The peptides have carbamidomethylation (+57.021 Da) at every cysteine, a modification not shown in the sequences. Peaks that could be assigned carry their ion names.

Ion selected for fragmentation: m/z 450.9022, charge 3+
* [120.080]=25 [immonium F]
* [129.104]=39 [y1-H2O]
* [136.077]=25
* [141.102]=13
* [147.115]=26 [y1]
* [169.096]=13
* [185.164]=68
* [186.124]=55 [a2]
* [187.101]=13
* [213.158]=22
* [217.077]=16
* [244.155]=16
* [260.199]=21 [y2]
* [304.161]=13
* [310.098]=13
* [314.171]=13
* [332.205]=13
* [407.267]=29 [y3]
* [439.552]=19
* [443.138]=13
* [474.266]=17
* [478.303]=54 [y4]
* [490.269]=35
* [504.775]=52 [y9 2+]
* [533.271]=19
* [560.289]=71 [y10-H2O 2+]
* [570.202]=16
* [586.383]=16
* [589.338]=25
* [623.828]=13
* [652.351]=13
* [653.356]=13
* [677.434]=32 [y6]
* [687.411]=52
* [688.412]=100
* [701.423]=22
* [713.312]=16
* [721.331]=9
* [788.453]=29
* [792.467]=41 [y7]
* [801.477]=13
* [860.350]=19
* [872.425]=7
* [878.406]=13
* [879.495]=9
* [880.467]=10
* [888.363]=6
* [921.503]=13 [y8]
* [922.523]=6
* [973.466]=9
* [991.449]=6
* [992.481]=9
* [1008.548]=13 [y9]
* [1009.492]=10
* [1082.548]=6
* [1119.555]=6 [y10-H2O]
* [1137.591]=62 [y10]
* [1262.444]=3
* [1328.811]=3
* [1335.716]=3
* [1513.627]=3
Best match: NVESEDAKAFIK
Certainty: 99%
Not ruled out: nothing close
Molecular formula: C59H95N15O21 | Mass error: +1.5 ppm | Intensity explained: 40% | Bonds covered: 9 of 11 | Precursor neutral mass: 1349.685 Da | Order not fixed by the main ion series: N1-V2, A7-K8

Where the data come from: The origin of the sample is Cyprinus carpio. Proteins were digested with trypsin. Instrument of acquisition: TripleTOF 5600.